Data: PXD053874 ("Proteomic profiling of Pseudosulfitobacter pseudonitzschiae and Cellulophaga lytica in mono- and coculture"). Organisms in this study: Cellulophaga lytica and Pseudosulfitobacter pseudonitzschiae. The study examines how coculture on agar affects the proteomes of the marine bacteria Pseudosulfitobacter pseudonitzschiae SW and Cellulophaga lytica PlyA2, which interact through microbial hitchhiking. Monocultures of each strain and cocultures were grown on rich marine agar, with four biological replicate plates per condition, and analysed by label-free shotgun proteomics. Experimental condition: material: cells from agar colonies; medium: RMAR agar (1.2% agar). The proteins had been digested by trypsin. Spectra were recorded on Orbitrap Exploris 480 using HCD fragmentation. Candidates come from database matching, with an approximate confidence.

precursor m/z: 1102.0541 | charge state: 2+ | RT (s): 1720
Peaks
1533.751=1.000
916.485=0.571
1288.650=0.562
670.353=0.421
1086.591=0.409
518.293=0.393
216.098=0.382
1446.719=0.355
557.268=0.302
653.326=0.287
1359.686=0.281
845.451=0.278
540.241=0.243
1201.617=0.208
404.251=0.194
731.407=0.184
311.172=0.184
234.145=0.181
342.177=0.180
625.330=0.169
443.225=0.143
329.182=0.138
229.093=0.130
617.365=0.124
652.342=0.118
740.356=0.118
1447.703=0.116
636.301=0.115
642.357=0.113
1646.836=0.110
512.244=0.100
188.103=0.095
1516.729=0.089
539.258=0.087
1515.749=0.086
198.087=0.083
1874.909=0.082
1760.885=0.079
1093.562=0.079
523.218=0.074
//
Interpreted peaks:
ion	m/z
a2	188.103
b2-H2O	198.087
b2	216.098
NN internal	229.093
y2	234.145
b3-H2O	311.172
b3	329.182
INN internal	342.177
y4	404.251
b4	443.225
y5	518.293
b5-H2O	539.258
b5-NH3	540.241
b5	557.268
y6	617.365
a6	642.357
b6-H2O	652.342
b6-NH3	653.326
b6	670.353
y7	731.407
b7-NH3	740.356
y8	845.451
y9	916.485
y11	1086.591
y12	1201.617
y13	1288.650
y14	1359.686
y15	1446.719
y16-H2O	1515.749
y16-NH3	1516.729
y16	1533.751
y17	1646.836
y18	1760.885
y19	1874.909
Suggested sequence: NTINNISSASDGIANNVNGLSK - firm, 99%
Modifications: none; Chemical formula: C89H151N29O36; Calculated monoisotopic mass: 2202.0877 Da; Precursor mass error: +2.7 ppm; Share of listed intensity explained: 93%; Bonds covered: 17 of 21; Protein match: Pectate lyase superfamily protein domain-containing protein (Celly_2617, F0R9T9); Protein positions: 300-321; Neutral mass: 2202.094 Da; Stretches of unproven order: N1-T2, G12-I13, G19-L20, S21-K22